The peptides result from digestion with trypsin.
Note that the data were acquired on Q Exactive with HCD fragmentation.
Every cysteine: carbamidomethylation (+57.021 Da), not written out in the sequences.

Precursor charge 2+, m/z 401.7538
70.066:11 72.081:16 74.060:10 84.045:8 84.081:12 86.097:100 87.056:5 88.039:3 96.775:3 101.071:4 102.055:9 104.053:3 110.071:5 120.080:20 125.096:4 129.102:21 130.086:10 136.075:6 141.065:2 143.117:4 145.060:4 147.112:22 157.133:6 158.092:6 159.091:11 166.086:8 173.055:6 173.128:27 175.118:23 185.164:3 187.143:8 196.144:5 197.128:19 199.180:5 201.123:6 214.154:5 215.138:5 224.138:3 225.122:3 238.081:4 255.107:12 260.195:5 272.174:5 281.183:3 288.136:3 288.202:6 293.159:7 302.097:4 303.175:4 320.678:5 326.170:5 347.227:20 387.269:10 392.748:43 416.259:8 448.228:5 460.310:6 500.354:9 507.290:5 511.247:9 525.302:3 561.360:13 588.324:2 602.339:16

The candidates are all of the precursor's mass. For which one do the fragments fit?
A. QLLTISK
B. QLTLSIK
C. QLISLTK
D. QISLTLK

Candidate B.

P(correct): 0.99
What each peak is:
m/z 74.060: immonium T
m/z 84.045: immonium Q-NH3
m/z 84.081: immonium K-NH3
m/z 86.097: immonium L/I
m/z 101.071: a1+
m/z 129.102: y1-H2O+
m/z 130.086: y1-NH3+
m/z 147.112: y1+
m/z 214.154: a2+
m/z 224.138: b2-H2O+
m/z 225.122: b2-NH3+
m/z 260.195: y2+
m/z 272.174: y5-H2O++
m/z 281.183: y5++
m/z 326.170: b3-NH3+
m/z 347.227: y3+
m/z 392.748: parent-H2O++
m/z 460.310: y4+
m/z 525.302: b5-H2O+
m/z 561.360: y5+